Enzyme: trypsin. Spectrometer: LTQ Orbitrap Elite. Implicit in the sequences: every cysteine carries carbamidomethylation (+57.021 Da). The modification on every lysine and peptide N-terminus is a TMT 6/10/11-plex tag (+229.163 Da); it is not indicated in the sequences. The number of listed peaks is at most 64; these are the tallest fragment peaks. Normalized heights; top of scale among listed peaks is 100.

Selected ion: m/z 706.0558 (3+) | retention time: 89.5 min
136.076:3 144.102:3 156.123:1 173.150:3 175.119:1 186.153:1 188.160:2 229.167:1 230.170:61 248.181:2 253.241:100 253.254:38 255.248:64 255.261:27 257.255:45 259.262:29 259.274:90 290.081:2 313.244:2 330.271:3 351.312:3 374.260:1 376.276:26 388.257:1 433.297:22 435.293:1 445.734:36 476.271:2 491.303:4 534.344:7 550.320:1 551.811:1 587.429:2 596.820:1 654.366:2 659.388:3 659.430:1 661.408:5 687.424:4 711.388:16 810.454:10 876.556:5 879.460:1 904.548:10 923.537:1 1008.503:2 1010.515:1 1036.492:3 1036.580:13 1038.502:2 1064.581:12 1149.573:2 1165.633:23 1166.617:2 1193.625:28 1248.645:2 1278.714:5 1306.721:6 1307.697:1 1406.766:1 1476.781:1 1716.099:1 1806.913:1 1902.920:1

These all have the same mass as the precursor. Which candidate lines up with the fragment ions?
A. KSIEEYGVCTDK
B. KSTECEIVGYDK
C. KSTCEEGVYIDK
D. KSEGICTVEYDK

Result: B, KSTECEIVGYDK. Matched b and y ions: 3 for A, 11 for B, 7 for C and 4 for D.

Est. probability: 0.99
Ions assigned:
136.076 Imm-Y
230.170 tag ion
376.276 y1
388.257 b3++
491.303 y2
587.429 b1
654.366 y3
711.388 y4
810.454 y5
876.556 a4
904.548 b4
923.537 y6
1036.580 a5
1064.581 b5
1165.633 a6
1193.625 b6